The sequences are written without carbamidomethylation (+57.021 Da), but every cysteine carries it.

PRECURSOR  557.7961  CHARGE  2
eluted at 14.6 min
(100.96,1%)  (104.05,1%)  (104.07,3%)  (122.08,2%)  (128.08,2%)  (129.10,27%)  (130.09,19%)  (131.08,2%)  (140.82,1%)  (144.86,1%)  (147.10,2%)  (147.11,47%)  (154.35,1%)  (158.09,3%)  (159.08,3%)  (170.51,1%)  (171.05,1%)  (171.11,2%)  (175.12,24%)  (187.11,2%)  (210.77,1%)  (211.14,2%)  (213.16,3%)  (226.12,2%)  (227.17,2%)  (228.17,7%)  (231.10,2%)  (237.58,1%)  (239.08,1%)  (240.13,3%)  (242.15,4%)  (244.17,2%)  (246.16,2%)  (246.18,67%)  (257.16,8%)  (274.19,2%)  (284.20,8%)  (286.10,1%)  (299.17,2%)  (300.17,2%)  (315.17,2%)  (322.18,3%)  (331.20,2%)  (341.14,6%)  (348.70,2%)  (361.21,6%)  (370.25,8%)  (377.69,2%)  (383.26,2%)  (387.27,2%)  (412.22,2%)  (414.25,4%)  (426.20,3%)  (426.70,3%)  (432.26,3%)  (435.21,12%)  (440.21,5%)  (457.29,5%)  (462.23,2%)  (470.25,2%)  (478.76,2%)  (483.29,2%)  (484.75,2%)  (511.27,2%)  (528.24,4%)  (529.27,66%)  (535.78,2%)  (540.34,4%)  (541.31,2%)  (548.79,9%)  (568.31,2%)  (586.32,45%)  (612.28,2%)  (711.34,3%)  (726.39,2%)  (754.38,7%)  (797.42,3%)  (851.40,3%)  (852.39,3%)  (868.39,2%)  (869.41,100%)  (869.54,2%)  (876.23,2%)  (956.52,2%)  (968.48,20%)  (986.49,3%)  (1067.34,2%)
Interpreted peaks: 147.11 -> y1; 246.18 -> y2; 361.21 -> y3; 586.32 -> y5; 956.52 -> y8; 478.76 -> y8 2+; 159.08 -> b2; 414.25 -> b4; 529.27 -> b5; 754.38 -> b7; 377.69 -> b7 2+; 869.41 -> b8; 435.21 -> b8 2+; 968.48 -> b9; 484.75 -> b9 2+; 129.10 -> y1-H2O; 130.09 -> y1-NH3; 228.17 -> y2-H2O; 568.31 -> y5-H2O; 470.25 -> y8-NH3 2+; 240.13 -> b3-H2O; 511.27 -> b5-H2O; 851.40 -> b8-H2O; 852.39 -> b8-NH3; 426.20 -> b8-H2O 2+; 131.08 -> a2; 726.39 -> a7; 548.79 -> parent-H2O 2+; 226.12 -> internal PQ; 341.14 -> internal DPQ; 440.21 -> internal PQDV
Best hit: GTVRDPQDVK, confident
Monoisotopic mass: 1113.5778 Da; Precursor mass error: -0.2 ppm; Cleavages seen: 6 of 9; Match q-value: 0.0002; Organism: Marchantia polymorpha; Neutral mass: 1113.578 Da; Order taken from the database: G1-T2, V3-R4, P6-Q7

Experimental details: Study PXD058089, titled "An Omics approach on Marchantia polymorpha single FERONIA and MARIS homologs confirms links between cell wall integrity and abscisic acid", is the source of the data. Species: Marchantia polymorpha. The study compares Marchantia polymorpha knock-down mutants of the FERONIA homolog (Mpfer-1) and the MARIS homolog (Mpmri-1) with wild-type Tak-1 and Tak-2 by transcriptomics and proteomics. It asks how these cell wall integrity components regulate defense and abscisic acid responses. Conditions of this sample: run type: fraction series; material: thallus with rhizoids; pooled conditions: Tak-1, Tak-2, Mpfer-1, Mpmri-1; extract: strong cation exchange fractionation; fraction: SCX fraction 6. Proteins were proteolysed with trypsin. Setup: Q Exactive Plus, HCD.